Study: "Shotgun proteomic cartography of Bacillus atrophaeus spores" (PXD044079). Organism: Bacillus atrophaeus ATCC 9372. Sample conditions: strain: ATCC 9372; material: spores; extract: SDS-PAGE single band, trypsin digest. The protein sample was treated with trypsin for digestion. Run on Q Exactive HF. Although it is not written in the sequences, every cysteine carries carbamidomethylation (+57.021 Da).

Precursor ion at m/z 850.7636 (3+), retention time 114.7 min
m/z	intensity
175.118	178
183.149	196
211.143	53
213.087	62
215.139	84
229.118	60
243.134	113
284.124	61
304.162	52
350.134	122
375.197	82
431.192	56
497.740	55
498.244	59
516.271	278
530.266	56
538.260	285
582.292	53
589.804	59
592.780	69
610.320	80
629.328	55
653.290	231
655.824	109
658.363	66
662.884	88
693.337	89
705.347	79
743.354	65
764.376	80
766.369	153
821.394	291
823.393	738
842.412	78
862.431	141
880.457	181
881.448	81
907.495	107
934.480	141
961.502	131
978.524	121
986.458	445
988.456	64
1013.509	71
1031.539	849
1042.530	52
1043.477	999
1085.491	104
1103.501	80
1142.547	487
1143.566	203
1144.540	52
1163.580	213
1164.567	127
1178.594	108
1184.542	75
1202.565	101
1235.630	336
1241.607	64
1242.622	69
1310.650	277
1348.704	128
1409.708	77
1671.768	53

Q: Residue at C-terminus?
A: K (lysine).

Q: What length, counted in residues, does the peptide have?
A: 25 amino acid residues.

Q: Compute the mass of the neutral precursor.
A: Multiplying (m/z − 1.00728) by 3 gives a neutral mass of 2549.269 Da.

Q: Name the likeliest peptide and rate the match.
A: ELAGTGVDVCTVIGFPLGANTTETK (99%)

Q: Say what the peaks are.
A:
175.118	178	?
183.149	196	?
211.143	53	?
213.087	62	?
215.139	84	a2
229.118	60	?
243.134	113	b2
284.124	61	?
304.162	52	?
350.134	122	?
375.197	82	?
431.192	56	?
497.740	55	?
498.244	59	?
516.271	278	y10²⁺
530.266	56	?
538.260	285	?
582.292	53	?
589.804	59	y11²⁺
592.780	69	?
610.320	80	b7-H2O
629.328	55	?
653.290	231	?
655.824	109	?
658.363	66	?
662.884	88	?
693.337	89	y6
705.347	79	?
743.354	65	b8
764.376	80	y7
766.369	153	?
821.394	291	y8
823.393	738	?
842.412	78	b9
862.431	141	?
880.457	181	?
881.448	81	?
907.495	107	?
934.480	141	y9
961.502	131	?
978.524	121	?
986.458	445	?
988.456	64	?
1013.509	71	y10-H2O
1031.539	849	y10
1042.530	52	?
1043.477	999	?
1085.491	104	b11-H2O
1103.501	80	b11
1142.547	487	?
1143.566	203	?
1144.540	52	?
1163.580	213	?
1164.567	127	?
1178.594	108	y11
1184.542	75	b12-H2O
1202.565	101	b12
1235.630	336	y12
1241.607	64	?
1242.622	69	?
1310.650	277	?
1348.704	128	y13
1409.708	77	?
1671.768	53	?

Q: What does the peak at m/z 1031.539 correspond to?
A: Ion: y10. m/z: 1031.539. Corresponds to the last 10 residues (PLGANTTETK), charge 1+.

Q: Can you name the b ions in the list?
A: b2, b8, b9, b11 and b12.

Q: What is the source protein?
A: Deoxyribose-phosphate aldolase (deoC, A0ABM5M2S3), residues 48 to 72.